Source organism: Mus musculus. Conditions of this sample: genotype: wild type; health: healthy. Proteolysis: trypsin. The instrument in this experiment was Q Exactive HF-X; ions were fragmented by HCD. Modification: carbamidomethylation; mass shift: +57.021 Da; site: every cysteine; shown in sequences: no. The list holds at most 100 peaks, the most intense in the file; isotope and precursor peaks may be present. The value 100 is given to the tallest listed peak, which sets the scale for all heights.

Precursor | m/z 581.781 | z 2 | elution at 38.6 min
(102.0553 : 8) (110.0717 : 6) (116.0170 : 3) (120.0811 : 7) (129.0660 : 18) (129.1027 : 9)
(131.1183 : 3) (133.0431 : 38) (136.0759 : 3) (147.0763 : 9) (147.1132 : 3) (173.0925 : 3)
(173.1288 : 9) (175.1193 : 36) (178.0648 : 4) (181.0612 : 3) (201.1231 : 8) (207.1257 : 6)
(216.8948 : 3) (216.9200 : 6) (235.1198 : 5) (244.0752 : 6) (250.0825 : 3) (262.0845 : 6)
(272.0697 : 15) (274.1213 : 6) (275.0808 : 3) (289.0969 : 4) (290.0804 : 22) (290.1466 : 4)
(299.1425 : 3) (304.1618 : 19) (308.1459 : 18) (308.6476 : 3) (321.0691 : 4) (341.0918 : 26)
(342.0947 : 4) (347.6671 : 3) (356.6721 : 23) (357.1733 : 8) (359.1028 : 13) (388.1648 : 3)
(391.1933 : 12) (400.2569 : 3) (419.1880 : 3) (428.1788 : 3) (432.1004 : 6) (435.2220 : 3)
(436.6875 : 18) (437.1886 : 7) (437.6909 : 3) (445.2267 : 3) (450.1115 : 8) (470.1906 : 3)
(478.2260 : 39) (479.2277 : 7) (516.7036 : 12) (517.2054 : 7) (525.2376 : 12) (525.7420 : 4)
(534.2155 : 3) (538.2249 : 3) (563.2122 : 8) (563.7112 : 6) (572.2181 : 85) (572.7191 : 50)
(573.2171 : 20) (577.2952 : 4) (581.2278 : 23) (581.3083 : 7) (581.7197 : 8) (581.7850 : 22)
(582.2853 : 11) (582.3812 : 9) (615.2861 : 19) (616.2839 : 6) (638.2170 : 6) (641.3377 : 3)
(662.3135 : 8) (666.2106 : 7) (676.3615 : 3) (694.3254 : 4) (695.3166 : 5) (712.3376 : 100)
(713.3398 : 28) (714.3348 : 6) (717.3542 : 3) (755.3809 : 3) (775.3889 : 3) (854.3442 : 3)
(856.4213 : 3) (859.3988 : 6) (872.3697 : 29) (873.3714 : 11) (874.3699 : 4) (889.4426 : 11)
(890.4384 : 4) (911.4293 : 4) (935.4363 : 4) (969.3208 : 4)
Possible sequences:
- ICNLKDDER (90%)
Modifications: only the fixed ones; Calculated mass: 1161.5448 Da; Explained intensity: 15%; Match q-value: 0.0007; From protein: Thioredoxin reductase 1, cytoplasmic (Txnrd1, Q9JMH6); Protein positions: 540-548; Protein's organism: Mus musculus; Precursor neutral mass: 1161.547 Da; Peptide ends: one end was not made by the enzyme; Order not shown by the fragments: none
Identified fragments: y1 at 175.12, y2 at 304.16, y3 at 419.19, y4 at 534.22, y5 at 662.31, y6 at 775.39, y7 at 889.44, y7++ at 445.23, y8++ at 525.24, b2 at 274.12, b3 at 388.16, b7 at 859.40, immonium E at 102.06, immonium C(cam) at 133.04, y8++ isotope at 525.74, y7 isotope at 890.44